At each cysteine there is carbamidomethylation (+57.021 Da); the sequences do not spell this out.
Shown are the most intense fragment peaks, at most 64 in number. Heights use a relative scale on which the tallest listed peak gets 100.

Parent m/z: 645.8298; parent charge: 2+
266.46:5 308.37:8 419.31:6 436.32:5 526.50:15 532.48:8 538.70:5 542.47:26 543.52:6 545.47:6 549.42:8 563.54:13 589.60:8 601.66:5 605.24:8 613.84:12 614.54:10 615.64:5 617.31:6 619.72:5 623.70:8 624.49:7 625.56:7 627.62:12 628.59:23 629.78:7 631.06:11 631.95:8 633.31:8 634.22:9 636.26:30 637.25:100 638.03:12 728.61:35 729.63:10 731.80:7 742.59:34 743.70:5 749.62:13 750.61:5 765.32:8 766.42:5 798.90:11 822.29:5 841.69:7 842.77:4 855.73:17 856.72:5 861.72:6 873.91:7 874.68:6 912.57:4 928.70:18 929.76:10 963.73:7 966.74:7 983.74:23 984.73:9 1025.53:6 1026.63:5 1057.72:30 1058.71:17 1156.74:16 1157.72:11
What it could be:
1. CM[Oxidation]QLTDFILK[Label:13C(6)] (99%)
Monoisotopic mass: 1289.6455 Da
Mass error: -0.4 ppm
Share of listed intensity explained: 37%
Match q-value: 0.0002
Protein match: Large ribosomal subunit protein eL14 (RPL14, P50914)
Neutral mass: 1289.645 Da
Annotated peaks: 266.46 is y(2) +LK[Label:13C(6)] | 526.50 is y(4) +FI | 742.59 is y(6) +TD | 855.73 is y(7) +L | 983.74 is y(8) +Q | 308.37 is b(2) +CM[Oxidation] | 436.32 is b(3) +Q | 549.42 is b(4) +L | 765.32 is b(6) +TD | 912.57 is b(7) +F | 1025.53 is b(8) +I | 966.74 is y(8)-NH3 | 419.31 is b(3)-NH3 | 532.48 is b(4)-NH3 | 633.31 is b(5)-NH3 | 637.25 is p-H2O^2+ | 743.70 is y(6) M+1 | 766.42 is b(6) M+1 | 856.72 is y(7) M+1 | 984.73 is y(8) M+1

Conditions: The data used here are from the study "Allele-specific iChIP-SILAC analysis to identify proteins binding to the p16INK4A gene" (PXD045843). Derived from Homo sapiens. Recorded for this sample: strain: HCT116; material: cells; treatment: anti-FLAG immunoprecipitation (iChIP of p16INK4A locus). Digestion was done with trypsin. Precursors were fragmented using CID; instrument: LTQ Orbitrap Velos. Fragment masses are of low resolution, good to about 0.5 m/z.